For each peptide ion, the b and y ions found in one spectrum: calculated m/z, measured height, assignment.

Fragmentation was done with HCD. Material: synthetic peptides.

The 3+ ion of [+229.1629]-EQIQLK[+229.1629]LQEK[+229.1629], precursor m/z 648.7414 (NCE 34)
599.882 (1.00) = b6^2 / 359.213 (0.75) = b1 / 656.424 (0.75) = b7^2 / 376.276 (0.50) = y1 /
487.271 (0.50) = b2 / 505.318 (0.50) = y2 / 633.377 (0.50) = y3 / 672.934 (0.50) = y7^2 /
720.453 (0.50) = b8^2 / 746.461 (0.50) = y4 / 784.974 (0.50) = b9^2 / 793.506 (0.50) = y9^2 /
552.363 (0.25) = y5^2 / 608.905 (0.25) = y6^2 / 728.414 (0.25) = b4 / 729.476 (0.25) = y8^2

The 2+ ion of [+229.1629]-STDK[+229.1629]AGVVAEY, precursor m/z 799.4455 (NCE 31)
708.909 (1.00) = b10^2 / 608.869 (0.92) = b8^2 / 559.335 (0.75) = b7^2 / 644.387 (0.74) = b9^2 /
533.277 (0.26) = b3 / 509.800 (0.20) = b6^2 / 1065.614 (0.17) = y8 / 481.290 (0.08) = b5^2 /
1117.662 (0.08) = b7 / 961.572 (0.05) = b5 / 317.202 (0.04) = b1 / 1018.593 (0.04) = b6 /
1216.730 (0.04) = b8 / 1281.689 (0.03) = y10 / 1287.767 (0.03) = b9 / 182.081 (0.02) = y1 /
418.250 (0.02) = b2 / 1180.641 (0.02) = y9 / 311.124 (0.01) = y2 / 382.161 (0.01) = y3

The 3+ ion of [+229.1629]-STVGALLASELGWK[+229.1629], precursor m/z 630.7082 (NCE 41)
758.461 (1.00) = b6 / 645.377 (0.79) = b5 / 619.377 (0.56) = y3 / 376.276 (0.43) = y1 /
562.355 (0.27) = y2 / 574.340 (0.19) = b4 / 871.545 (0.18) = b7 / 732.461 (0.16) = y4 /
517.318 (0.05) = b3 / 942.582 (0.05) = b8 / 948.535 (0.05) = y6 / 418.250 (0.04) = b2 /
861.503 (0.03) = y5 / 317.202 (0.02) = b1 / 1019.572 (0.02) = y7 / 1029.614 (0.02) = b9 /
1158.657 (0.02) = b10

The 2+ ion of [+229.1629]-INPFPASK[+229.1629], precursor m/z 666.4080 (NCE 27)
457.297 (1.00) = b2 / 631.398 (0.99) = y4 / 343.254 (0.86) = b1 / 875.519 (0.60) = y6 /
701.418 (0.47) = b4 / 989.562 (0.45) = y7 / 376.276 (0.13) = y1 / 463.308 (0.12) = y2 /
495.285 (0.12) = y7^2 / 778.466 (0.10) = y5 / 554.350 (0.09) = b3 / 534.345 (0.06) = y3 /
956.540 (0.05) = b7 / 316.202 (0.04) = y4^2 / 389.737 (0.04) = y5^2 / 869.508 (0.04) = b6 /
438.263 (0.02) = y6^2

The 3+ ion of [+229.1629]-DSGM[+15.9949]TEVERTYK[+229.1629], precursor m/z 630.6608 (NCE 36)
577.324 (1.00) = y7^2 / 512.803 (0.92) = y6^2 / 640.387 (0.66) = y3 / 398.748 (0.64) = y4^2 /
539.339 (0.51) = y2 / 376.276 (0.45) = y1 / 345.197 (0.42) = b1 / 627.848 (0.31) = y8^2 /
773.393 (0.20) = y11^2 / 636.286 (0.14) = b4 / 737.334 (0.13) = b5 / 489.251 (0.12) = b3 /
432.229 (0.10) = b2 / 1094.487 (0.08) = b8 / 625.798 (0.07) = b9^2 / 965.445 (0.07) = b7 /
1514.699 (0.05) = b11 / 463.269 (0.04) = y5^2 / 270.173 (0.02) = y2^2 / 320.697 (0.02) = y3^2 /
701.366 (0.02) = y9^2 / 796.488 (0.02) = y4

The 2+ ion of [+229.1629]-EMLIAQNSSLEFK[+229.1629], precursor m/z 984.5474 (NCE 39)
603.337 (1.00) = b3 / 490.253 (0.95) = b2 / 359.213 (0.75) = b1 / 376.276 (0.56) = y1 /
523.344 (0.50) = y2 / 716.421 (0.47) = b4 / 787.459 (0.23) = b5 / 652.387 (0.20) = y3 /
1252.673 (0.12) = y9 / 915.517 (0.10) = b6 / 765.471 (0.09) = y4 / 939.535 (0.09) = y6 /
1053.578 (0.09) = y7 / 852.503 (0.08) = y5 / 1181.636 (0.06) = y8 / 1029.560 (0.05) = b7 /
1365.758 (0.04) = y10 / 1116.592 (0.03) = b8 / 1203.624 (0.02) = b9 / 1316.708 (0.01) = b10 /
1445.751 (0.01) = b11 / 1478.842 (0.01) = y11

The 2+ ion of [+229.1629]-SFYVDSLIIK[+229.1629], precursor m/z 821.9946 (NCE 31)
376.276 (1.00) = y1 / 841.429 (0.71) = b5 / 489.360 (0.70) = y2 / 802.560 (0.67) = y5 /
627.334 (0.46) = b3 / 317.202 (0.43) = b1 / 464.271 (0.38) = b2 / 602.444 (0.35) = y3 /
917.587 (0.31) = y6 / 726.402 (0.30) = b4 / 1154.630 (0.25) = b8 / 1041.545 (0.24) = b7 /
1016.655 (0.18) = y7 / 928.461 (0.17) = b6 / 715.528 (0.12) = y4 / 1179.719 (0.12) = y8 /
1267.714 (0.07) = b9

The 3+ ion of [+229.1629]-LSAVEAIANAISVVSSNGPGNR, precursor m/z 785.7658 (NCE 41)
800.472 (1.00) = b6 / 729.434 (0.61) = b5 / 1073.533 (0.40) = y11 / 788.365 (0.29) = y8 /
600.392 (0.25) = b4 / 887.433 (0.25) = y9 / 913.556 (0.24) = b7 / 175.119 (0.14) = y1 /
501.323 (0.12) = b3 / 343.254 (0.11) = b1 / 701.333 (0.11) = y7 / 984.593 (0.11) = b8 /
1186.617 (0.11) = y12 / 500.258 (0.09) = y5 / 986.501 (0.09) = y10 / 443.236 (0.08) = y4 /
614.300 (0.07) = y6 / 1098.636 (0.06) = b9

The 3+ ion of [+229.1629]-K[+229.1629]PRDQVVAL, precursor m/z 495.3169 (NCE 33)
641.406 (1.00) = b7^2 / 591.872 (0.78) = b6^2 / 676.924 (0.58) = b8^2 / 203.139 (0.49) = y2 /
132.102 (0.46) = y1 / 478.308 (0.31) = b4^2 / 542.337 (0.20) = b5^2 / 294.218 (0.09) = b1^2 /
897.515 (0.04) = y8 / 302.207 (0.03) = y3 / 420.795 (0.03) = b3^2 / 587.428 (0.03) = b1 /
529.334 (0.01) = y5

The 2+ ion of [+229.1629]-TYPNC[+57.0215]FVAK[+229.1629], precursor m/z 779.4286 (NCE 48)
331.218 (1.00) = b1 / 447.313 (0.34) = y2 / 376.276 (0.33) = y1 / 494.281 (0.28) = b2 /
546.381 (0.10) = y3 / 705.377 (0.06) = b4 / 693.450 (0.04) = y4 / 865.408 (0.03) = b5 /
853.480 (0.02) = y5 / 1064.576 (0.01) = y7

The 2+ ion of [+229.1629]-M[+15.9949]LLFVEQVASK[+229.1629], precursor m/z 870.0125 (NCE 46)
463.308 (1.00) = y2 / 534.345 (0.92) = y3 / 376.276 (0.79) = y1 / 377.206 (0.79) = b1 /
633.413 (0.39) = y4 / 490.290 (0.36) = b2 / 603.374 (0.22) = b3 / 761.472 (0.21) = y5 /
890.514 (0.19) = y6 / 750.442 (0.13) = b4 / 989.583 (0.09) = y7 / 1136.651 (0.06) = y8 /
849.511 (0.04) = b5 / 978.553 (0.03) = b6 / 1249.735 (0.03) = y9 / 1205.680 (0.02) = b8

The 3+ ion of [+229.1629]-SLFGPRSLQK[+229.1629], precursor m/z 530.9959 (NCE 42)
376.276 (1.00) = y1 / 430.286 (1.00) = b2 / 634.376 (0.95) = b4 / 504.334 (0.80) = y2 /
577.355 (0.70) = b3 / 317.202 (0.67) = b1 / 704.450 (0.55) = y4 / 444.269 (0.28) = b6^2 /
581.351 (0.20) = y8^2 / 637.893 (0.17) = y9^2 / 608.356 (0.16) = b9^2 / 507.816 (0.14) = y7^2 /
487.785 (0.09) = b7^2 / 731.429 (0.08) = b5 / 544.327 (0.07) = b8^2 / 430.779 (0.05) = y5^2 /
252.671 (0.03) = y2^2 / 1215.705 (0.02) = b9